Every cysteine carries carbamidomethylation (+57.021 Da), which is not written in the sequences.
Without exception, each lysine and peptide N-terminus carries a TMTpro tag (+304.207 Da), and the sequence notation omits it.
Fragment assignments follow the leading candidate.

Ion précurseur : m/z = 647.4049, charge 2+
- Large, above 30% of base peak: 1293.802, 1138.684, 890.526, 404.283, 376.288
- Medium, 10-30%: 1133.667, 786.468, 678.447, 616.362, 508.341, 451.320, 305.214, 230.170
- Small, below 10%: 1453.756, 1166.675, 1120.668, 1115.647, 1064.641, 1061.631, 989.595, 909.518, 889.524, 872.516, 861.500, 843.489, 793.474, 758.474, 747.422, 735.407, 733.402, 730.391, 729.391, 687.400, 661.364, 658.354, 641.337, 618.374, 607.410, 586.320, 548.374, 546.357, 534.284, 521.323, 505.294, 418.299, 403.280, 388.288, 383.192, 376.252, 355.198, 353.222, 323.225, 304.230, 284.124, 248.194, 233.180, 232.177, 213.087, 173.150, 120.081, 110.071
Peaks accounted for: 213.087 (internal PD) | 284.124 (internal PDA) | 305.214 (whole tag) | 376.288 (a1) | 383.192 (internal PDAV) | 404.283 (b1) | 451.320 (y1) | 508.341 (y2) | 607.410 (y3) | 616.362 (b3) | 678.447 (y4) | 687.400 (b4) | 758.474 (a5) | 786.468 (b5) | 793.474 (y5) | 843.489 (b6) | 872.516 (y6-18) | 890.526 (y6) | 1293.802 (parent)
Call: VPDAVGK, probability 0.99
Error: +0.2 ppm | Bonds covered: 6 of 6 | Measured neutral mass: 1292.795 Da | Termini: one end was not made by the enzyme | Residues whose order the peaks leave open: none

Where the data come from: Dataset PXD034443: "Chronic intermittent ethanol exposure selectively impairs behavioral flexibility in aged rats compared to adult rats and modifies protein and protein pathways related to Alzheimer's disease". Species: Rattus norvegicus. Sample details: material: hippocampus; time: young adult (8 weeks old at start); tmt mix: ethanol gavage and water gavage rats; fraction: 4. The digest was prepared with trypsin. Instrument = Q Exactive HF.